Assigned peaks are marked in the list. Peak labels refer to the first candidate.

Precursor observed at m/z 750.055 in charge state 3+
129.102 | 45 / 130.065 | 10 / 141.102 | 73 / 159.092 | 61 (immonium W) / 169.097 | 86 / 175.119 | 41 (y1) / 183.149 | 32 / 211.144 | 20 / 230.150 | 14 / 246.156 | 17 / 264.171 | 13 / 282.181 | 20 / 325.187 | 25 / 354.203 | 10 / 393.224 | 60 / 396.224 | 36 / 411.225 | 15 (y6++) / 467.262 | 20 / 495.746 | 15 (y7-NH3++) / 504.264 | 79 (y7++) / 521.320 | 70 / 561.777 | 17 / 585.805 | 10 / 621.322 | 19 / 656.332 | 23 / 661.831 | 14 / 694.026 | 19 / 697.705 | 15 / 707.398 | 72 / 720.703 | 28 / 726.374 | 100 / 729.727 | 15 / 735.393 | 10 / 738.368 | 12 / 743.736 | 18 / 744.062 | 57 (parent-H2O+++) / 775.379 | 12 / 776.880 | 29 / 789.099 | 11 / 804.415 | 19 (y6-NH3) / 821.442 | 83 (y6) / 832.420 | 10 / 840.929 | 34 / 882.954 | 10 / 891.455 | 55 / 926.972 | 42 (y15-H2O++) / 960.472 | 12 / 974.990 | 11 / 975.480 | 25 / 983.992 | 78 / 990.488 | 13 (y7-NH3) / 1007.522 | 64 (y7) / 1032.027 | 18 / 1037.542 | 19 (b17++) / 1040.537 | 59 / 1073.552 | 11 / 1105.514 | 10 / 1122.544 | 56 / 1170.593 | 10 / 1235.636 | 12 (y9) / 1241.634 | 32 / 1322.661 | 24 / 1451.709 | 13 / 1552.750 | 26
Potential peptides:
#1 TYLPQNPKAVEWIQQNYR 0.60

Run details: organism=Akkermansia muciniphila ATCC BAA-835. Sample details: strain: MucT (ATCC BAA-835); material: cells; medium: basal medium; treatment: vehicle control; time: 21 h. Digest: trypsin. Peptides were fragmented with HCD and the spectra were recorded on Orbitrap Exploris 480.